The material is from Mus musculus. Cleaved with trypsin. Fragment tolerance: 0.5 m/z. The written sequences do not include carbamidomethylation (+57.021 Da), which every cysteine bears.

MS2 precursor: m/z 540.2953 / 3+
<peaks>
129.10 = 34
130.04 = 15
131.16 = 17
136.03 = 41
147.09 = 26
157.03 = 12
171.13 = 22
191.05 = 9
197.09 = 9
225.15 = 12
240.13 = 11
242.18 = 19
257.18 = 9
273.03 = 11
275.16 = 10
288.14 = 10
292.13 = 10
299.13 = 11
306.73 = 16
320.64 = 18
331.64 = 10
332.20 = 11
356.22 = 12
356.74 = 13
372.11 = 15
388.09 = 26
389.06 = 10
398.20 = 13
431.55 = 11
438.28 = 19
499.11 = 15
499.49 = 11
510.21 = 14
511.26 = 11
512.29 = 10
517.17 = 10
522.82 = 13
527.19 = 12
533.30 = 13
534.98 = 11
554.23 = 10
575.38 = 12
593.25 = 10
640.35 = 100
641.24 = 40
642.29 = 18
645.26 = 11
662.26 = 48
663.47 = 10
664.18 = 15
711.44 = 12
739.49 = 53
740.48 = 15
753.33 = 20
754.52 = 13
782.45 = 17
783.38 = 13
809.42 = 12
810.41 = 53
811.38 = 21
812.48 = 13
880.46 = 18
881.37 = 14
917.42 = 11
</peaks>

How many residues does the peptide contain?
Residues: 13.

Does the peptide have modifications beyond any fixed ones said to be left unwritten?
No, nothing to report.

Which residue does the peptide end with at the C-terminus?
Residue: lysine (K).

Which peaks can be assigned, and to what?
ion	m/z
y1	147.09
y2	275.16
y3	438.28
y4	575.38
y5	662.26
y6	809.42
y7	880.46
y12²⁺	753.33
b2	242.18
b3	398.20
b5	640.35
b6	739.49
b7	810.41
b9²⁺	522.82
y1-H2O	129.10
y2-H2O	257.18
y5-NH3	645.26
b2-NH3	225.15
immonium Y	136.03
b5+i	641.24
b6+i	740.48
b7+i	811.38

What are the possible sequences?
{"LQRLEVAFSHYQK": "99%"}

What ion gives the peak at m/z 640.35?
That's b5 at m/z 640.35, in other words the first 5 residues (LQRLE), charge 1+.